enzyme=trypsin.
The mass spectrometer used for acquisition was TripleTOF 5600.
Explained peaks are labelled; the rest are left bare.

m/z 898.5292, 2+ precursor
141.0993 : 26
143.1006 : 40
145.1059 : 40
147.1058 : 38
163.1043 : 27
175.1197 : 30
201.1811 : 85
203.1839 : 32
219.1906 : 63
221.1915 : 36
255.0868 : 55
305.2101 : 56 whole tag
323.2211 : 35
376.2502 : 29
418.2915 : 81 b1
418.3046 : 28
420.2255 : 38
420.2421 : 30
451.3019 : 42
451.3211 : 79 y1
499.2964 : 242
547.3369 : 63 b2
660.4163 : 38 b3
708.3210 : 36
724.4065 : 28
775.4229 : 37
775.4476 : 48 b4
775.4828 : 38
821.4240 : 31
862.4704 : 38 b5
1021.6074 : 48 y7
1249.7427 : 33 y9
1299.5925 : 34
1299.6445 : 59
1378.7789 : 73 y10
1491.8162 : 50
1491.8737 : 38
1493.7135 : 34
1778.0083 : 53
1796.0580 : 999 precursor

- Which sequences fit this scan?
  (+304.21)-IEIDSPLSSVK(+304.21) (99%)

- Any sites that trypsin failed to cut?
  Missed sites: 0.